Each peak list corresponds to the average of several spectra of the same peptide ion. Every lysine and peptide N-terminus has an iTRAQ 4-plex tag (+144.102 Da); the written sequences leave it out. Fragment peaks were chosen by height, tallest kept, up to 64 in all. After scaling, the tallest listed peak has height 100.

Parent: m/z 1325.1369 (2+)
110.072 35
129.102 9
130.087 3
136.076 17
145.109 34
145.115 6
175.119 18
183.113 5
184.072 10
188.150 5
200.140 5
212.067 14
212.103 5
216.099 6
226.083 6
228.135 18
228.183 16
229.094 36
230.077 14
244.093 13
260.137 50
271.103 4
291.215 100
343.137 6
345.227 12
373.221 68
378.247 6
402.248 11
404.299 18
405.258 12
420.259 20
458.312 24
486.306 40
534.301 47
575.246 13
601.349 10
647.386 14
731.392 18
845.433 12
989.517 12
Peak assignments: 291.22 (y1), 420.26 (y2), 534.30 (y3), 647.39 (y4), 989.52 (y7), 260.14 (b1), 373.22 (b2), 486.31 (b3), 731.39 (b5), 845.43 (b6), 402.25 (y2-H2O), 345.23 (a2), 458.31 (a3), 200.14 (internal IN-CO), 216.10 (internal QS), 226.08 (internal NE-H2O), 228.14 (internal IN), 229.09 (internal NN), 230.08 (internal DN), 244.09 (internal NE), 343.14 (internal NNN), 145.11 (cleaved tag)
Possible peptides: {"DLINMNEQSEDNLNNNINEK": "near certain, 99%"}
Modifications: only the fixed ones
Chemical formula: C102[13C]6H177N31[15N]2O42S
Calculated monoisotopic mass: 2648.2592 Da
Explained intensity: 73%
Cleavages seen: 10 of 19
Stretches of unproven order: N4-M5, E7-L13

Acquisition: Source species: Plasmodium falciparum. Precursor fragmentation: HCD.